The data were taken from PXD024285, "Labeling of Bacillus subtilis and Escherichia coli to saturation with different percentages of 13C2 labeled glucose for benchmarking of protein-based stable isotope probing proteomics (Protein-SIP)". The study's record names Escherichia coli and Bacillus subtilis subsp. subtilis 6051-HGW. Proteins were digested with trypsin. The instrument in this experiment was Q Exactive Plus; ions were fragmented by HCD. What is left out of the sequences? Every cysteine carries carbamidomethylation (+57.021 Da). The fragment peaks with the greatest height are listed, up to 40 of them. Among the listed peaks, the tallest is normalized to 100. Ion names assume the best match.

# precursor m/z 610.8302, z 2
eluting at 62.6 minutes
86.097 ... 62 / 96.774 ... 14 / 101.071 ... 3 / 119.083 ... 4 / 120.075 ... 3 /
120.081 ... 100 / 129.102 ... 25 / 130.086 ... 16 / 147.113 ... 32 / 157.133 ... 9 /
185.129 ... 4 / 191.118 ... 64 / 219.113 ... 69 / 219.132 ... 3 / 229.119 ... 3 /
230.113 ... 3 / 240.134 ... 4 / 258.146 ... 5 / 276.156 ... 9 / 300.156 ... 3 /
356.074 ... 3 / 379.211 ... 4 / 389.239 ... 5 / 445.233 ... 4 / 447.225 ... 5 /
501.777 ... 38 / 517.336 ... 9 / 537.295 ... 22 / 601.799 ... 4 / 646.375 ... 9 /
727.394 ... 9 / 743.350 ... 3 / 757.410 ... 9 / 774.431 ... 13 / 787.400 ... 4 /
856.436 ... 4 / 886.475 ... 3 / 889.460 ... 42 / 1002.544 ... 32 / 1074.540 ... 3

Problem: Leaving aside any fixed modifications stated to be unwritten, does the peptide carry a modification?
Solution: No reportable modification.

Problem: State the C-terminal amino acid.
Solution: Lysine [K].

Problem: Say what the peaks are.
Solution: 147.113 (y1); 276.156 (y2); 389.239 (y3); 517.336 (y4); 646.375 (y5); 774.431 (y6); 889.460 (y7); 445.233 (y7^2+); 1002.544 (y8); 501.777 (y8^2+); 537.295 (y9^2+); 219.113 (b2); 447.225 (b4); 1074.540 (b9); 129.102 (y1-H2O); 130.086 (y1-NH3); 258.146 (y2-H2O); 757.410 (y6-NH3); 379.211 (y6-NH3^2+); 191.118 (a2); 157.133 (internal-AI-CO); 185.129 (internal-AI); 229.119 (internal-ID); 300.156 (internal-AID); 86.097 (immonium L/I); 101.071 (immonium Q); 120.081 (immonium F)

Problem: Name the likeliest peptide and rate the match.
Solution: FAIDQEKLEK
Confidence in the match: confident

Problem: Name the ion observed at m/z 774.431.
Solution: m/z 774.431 is identified as y6, representing the last 6 residues (QEKLEK), charge 1+.

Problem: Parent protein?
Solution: Transaldolase B (talB, P0A871, Escherichia coli), residues 302 to 311.

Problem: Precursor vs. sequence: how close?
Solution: With a calculated m/z of 610.8297, the error comes to +0.8 ppm.